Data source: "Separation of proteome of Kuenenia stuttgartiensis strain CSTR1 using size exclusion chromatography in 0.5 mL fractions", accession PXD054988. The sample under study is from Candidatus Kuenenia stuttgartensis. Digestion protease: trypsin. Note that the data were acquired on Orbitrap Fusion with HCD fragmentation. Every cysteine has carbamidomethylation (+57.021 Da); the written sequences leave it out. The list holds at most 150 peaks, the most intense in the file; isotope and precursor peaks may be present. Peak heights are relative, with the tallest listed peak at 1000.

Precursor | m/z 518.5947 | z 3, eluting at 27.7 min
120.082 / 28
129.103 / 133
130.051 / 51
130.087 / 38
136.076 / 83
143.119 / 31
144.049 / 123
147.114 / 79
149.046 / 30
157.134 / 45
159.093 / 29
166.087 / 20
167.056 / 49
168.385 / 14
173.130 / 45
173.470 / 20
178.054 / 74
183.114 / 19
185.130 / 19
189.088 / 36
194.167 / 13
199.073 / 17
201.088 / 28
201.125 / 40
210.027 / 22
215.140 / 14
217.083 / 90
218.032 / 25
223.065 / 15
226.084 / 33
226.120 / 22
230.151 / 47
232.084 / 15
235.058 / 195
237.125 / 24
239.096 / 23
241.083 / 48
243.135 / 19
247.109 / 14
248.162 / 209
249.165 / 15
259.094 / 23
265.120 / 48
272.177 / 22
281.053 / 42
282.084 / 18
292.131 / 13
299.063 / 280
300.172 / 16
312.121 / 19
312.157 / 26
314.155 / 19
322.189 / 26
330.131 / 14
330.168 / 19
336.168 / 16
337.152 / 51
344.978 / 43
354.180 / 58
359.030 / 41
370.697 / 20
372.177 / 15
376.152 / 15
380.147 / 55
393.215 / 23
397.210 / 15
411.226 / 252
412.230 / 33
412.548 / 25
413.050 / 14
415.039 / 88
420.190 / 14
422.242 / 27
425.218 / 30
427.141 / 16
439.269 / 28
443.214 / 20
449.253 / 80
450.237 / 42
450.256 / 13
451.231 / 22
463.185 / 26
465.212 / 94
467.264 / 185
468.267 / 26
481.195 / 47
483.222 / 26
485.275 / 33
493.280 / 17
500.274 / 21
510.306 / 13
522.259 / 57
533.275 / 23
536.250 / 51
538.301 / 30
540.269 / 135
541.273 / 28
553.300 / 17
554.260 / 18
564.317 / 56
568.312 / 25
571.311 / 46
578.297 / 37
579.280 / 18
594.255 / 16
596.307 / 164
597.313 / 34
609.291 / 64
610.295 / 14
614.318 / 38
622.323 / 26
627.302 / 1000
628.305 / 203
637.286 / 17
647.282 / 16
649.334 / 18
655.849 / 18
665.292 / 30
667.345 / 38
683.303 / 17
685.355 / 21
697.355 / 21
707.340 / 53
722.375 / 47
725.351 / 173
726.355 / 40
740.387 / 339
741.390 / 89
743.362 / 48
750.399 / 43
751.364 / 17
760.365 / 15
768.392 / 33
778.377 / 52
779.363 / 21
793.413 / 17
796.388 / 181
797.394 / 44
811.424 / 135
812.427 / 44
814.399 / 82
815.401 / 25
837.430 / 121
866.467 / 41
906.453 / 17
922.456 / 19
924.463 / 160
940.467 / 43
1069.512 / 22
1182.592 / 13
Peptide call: ENKLEEALSEYTK, probability 99%
Elemental formula: C67H108N16O26
Precursor error: +0.1 ppm
Backbone bonds with an ion: 11 of 12
Measured neutral mass: 1552.762 Da
Order taken from the database: E1-N2
What each peak is:
y5: 627.30
y6: 740.39
y3: 411.23
y2: 248.16
y5 isotope: 628.31
b4-H2O: 467.26
b7-H2O: 796.39
b6-H2O: 725.35
b5-H2O: 596.31
y7: 811.42
y4: 540.27
y1-H2O: 129.10
int(SE): 217.08
y6 isotope: 741.39
immonium Y: 136.08
b7: 814.40
y1: 147.11
y5-H2O: 609.29
b3-H2O: 354.18
y4-H2O: 522.26
int(SEY): 380.15
b6: 743.36
int(YT): 265.12
int(EE-H2O): 241.08
y2-H2O: 230.15
y6-H2O: 722.38
int(SEYT): 481.20
int(AL-CO): 157.13
b7-H2O isotope: 797.39
y7 isotope: 812.43
y8: 940.47
b6-H2O isotope: 726.36
y1-NH3: 130.09
b5: 614.32
int(SE-CO): 189.09
b5-H2O isotope: 597.31
b2-H2O: 226.08
b4: 485.28
y3 isotope: 412.23
int(EA): 201.09
y4 isotope: 541.27
int(LSE-H2O): 312.16
b4-H2O isotope: 468.27
b7 isotope: 815.40
int(YT-CO): 237.13
y3-H2O: 393.22
int(EE): 259.09
y9: 1069.51
int(KLEE): 500.27
int(LEEA): 443.21
y6 2+: 370.70
int(LE): 243.14
int(LSE): 330.17
int(AL): 185.13
int(EEA-H2O): 312.12
y5 2+: 314.16
y8-H2O: 922.46
y11 2+: 655.85
y7-H2O: 793.41
int(SE-H2O): 199.07
y2 isotope: 249.17
y7-H2O 2+: 397.21
int(LEE): 372.18
y5-H2O isotope: 610.30
int(LE-CO): 215.14
int(YT-H2O): 247.11
int(EEA): 330.13
y10: 1182.59
Likely co-fragmented peptide: ISSWLEFR/2 at m/z 519.28, with b2 201.13, y2 322.19, y3 451.23, y4 564.32, y5 750.40, y6 837.43, y7 924.46